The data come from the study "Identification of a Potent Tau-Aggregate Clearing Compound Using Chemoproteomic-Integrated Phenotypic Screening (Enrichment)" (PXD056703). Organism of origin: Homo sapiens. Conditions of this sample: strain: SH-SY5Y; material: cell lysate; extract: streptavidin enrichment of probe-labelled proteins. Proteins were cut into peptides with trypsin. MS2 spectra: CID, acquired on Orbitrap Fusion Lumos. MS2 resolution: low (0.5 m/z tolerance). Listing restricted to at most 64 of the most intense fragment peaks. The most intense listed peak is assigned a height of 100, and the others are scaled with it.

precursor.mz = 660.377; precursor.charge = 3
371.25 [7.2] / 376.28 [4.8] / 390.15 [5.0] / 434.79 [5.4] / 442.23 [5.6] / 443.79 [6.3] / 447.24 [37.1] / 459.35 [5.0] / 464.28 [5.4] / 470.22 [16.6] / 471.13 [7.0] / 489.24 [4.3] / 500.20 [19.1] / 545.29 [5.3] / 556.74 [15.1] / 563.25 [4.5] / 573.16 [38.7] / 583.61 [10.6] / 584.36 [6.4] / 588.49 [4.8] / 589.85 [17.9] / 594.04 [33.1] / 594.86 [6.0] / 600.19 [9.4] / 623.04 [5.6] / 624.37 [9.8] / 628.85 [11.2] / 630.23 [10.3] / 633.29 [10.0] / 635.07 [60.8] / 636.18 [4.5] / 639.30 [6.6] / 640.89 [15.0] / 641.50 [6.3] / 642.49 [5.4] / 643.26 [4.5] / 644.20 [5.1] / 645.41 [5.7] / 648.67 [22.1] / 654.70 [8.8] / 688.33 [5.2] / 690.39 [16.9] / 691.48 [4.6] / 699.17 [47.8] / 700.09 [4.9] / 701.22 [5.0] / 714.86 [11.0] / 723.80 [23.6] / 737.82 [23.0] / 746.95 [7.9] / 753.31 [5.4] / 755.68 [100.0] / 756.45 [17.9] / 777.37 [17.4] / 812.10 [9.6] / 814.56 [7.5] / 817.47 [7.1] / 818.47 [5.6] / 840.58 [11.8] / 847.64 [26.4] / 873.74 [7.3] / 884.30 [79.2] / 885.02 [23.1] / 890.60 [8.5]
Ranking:
1. IVSGIITPIHEQWEK(+229.16) | 0.99
Modifications: a TMT 6/10/11-plex tag on K15
Chemical formula: C89[13C]4H148N21[15N]O25
Share of listed intensity explained: 38%
Source protein: Proteasome inhibitor PI31 subunit (PSMF1, Q92530)
Protein positions: 134-148
Stretches of unproven order: I1-V2, I9-W13
Assigned peaks:
371.25 [7.2] = ? / 376.28 [4.8] = y(1) / 390.15 [5.0] = ? / 434.79 [5.4] = ? / 442.23 [5.6] = ? / 443.79 [6.3] = ? / 447.24 [37.1] = ? / 459.35 [5.0] = ? / 464.28 [5.4] = ? / 470.22 [16.6] = b(5) / 471.13 [7.0] = b(5) 13C / 489.24 [4.3] = ? / 500.20 [19.1] = ? / 545.29 [5.3] = ? / 556.74 [15.1] = ? / 563.25 [4.5] = ? / 573.16 [38.7] = ? / 583.61 [10.6] = ? / 584.36 [6.4] = ? / 588.49 [4.8] = ? / 589.85 [17.9] = y(13)+++ / 594.04 [33.1] = ? / 594.86 [6.0] = ? / 600.19 [9.4] = y(7)++ / 623.04 [5.6] = ? / 624.37 [9.8] = ? / 628.85 [11.2] = ? / 630.23 [10.3] = ? / 633.29 [10.0] = ? / 635.07 [60.8] = ? / 636.18 [4.5] = ? / 639.30 [6.6] = ? / 640.89 [15.0] = ? / 641.50 [6.3] = ? / 642.49 [5.4] = ? / 643.26 [4.5] = ? / 644.20 [5.1] = ? / 645.41 [5.7] = ? / 648.67 [22.1] = y(8)++ / 654.70 [8.8] = p-H2O+++ / 688.33 [5.2] = ? / 690.39 [16.9] = ? / 691.48 [4.6] = ? / 699.17 [47.8] = y(9)++ / 700.09 [4.9] = ? / 701.22 [5.0] = ? / 714.86 [11.0] = ? / 723.80 [23.6] = ? / 737.82 [23.0] = b(13)++ / 746.95 [7.9] = ? / 753.31 [5.4] = ? / 755.68 [100.0] = y(10)++ / 756.45 [17.9] = ? / 777.37 [17.4] = ? / 812.10 [9.6] = y(11)++ / 814.56 [7.5] = ? / 817.47 [7.1] = ? / 818.47 [5.6] = ? / 840.58 [11.8] = y(12)++ / 847.64 [26.4] = ? / 873.74 [7.3] = ? / 884.30 [79.2] = y(13)++ / 885.02 [23.1] = ? / 890.60 [8.5] = ?